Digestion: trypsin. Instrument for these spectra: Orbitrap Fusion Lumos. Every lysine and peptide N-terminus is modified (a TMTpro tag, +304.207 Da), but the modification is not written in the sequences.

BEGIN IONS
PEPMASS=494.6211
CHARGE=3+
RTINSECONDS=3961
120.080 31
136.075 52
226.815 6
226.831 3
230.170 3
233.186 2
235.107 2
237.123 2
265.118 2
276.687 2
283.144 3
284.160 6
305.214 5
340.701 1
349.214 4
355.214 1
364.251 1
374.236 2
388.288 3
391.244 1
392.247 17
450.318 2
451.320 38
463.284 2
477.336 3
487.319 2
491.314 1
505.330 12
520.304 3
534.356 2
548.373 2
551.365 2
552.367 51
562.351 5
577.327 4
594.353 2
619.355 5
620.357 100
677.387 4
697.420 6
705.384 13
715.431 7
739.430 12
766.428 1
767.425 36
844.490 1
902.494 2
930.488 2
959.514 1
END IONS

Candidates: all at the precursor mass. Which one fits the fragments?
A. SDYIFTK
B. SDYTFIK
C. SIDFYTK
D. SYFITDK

Choice C (SIDFYTK). Matched ions (b and y): 5 for A, 2 for B, 9 for C and 2 for D.

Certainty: near certain
Identified fragments: 120.080 immonium F | 136.075 immonium Y | 237.123 YT-CO internal | 265.118 YT internal | 276.687 y2^2+ | 305.214 tag ion | 349.214 y3-H2O^2+ | 364.251 a1 | 392.247 b1 | 451.320 y1 | 477.336 a2 | 487.319 b2-H2O | 505.330 b2 | 534.356 y2-H2O | 552.367 y2 | 620.357 b3 | 697.420 y3-H2O | 715.431 y3 | 739.430 a4 | 767.425 b4 | 844.490 y4-H2O | 902.494 a5 | 930.488 b5 | 959.514 y5-H2O